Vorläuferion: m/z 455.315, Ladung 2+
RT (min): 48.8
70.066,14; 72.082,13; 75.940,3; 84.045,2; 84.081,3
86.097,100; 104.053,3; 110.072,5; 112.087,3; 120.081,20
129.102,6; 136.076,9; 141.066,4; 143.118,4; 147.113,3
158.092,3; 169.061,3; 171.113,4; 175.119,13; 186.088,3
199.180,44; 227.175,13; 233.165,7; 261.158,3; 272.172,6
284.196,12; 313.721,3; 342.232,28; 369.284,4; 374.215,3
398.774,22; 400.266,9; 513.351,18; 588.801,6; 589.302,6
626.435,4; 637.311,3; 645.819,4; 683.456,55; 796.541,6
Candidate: LLGLLKPR - 99%
Mods: none
Molecular formula: C43H80N12O9
Cleavages seen: 7 of 7
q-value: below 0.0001
Source protein: FAD linked oxidase domain protein (Pden_4398, A1BAB8)
Position in protein: 245-252
Protein's organism: Paracoccus denitrificans
Precursor neutral mass: 908.615 Da
Peak labels:
70.07  imm P
84.08  imm K-NH3
86.10  imm L/I
112.09  imm R-NH3
143.12  int LG-CO
158.09  y1-NH3
171.11  int LG
175.12  y1
199.18  a2
227.18  b2
272.17  y2
284.20  b3
313.72  y5^2+
342.23  y6^2+
398.77  y7^2+
400.27  y3
513.35  y4
626.44  y5
683.46  y6
796.54  y7

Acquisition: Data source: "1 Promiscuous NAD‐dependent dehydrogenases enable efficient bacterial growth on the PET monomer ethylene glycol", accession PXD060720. organism=Paracoccus denitrificans SD1. Sample details: material: cells. Digestion enzyme: trypsin. Instrument: Orbitrap Exploris 480 (fragmentation by HCD).